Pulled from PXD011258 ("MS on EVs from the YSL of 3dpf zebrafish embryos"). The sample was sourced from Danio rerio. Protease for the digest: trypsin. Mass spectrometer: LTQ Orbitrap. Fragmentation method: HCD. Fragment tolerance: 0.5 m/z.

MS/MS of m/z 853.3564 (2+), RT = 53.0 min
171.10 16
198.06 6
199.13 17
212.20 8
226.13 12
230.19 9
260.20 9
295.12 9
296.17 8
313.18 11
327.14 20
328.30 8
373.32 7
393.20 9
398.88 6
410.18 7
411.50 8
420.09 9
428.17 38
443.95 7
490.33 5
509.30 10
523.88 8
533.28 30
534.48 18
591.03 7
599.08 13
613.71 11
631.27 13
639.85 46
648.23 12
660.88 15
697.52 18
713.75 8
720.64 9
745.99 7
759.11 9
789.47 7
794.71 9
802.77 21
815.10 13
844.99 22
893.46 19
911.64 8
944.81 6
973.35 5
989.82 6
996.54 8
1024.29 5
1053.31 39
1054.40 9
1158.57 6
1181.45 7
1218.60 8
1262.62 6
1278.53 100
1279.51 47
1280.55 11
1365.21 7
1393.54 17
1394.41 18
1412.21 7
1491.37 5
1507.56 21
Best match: TPNDPQC[Carbamidomethyl]NMDLMNR
ID confidence: 0.99
Lower-ranked matches: none
Modifications: carbamidomethylation on C7; Elemental formula: C66H108N22O25S3; Theoretical neutral mass: 1704.7018 Da; Share of listed intensity explained: 56%; Backbone bonds with an ion: 10 of 13; Species: Danio rerio; Order taken from the database: N8-M9, M12-R14
Annotation:
- a2, 171.10
- b2, 199.13
- b3-18, 295.12
- b3, 313.18
- b4-18, 410.18
- y3, 420.09
- b4, 428.17
- y4, 533.28
- y5-17, 631.27
- y10^2, 639.85
- y5, 648.23
- y11^2, 697.52
- y13^2, 802.77
- y7, 893.46
- y8, 1053.31
- y8 iso1, 1054.40
- y9, 1181.45
- y10, 1278.53
- y10 iso1, 1279.51
- y11, 1393.54
- y12, 1507.56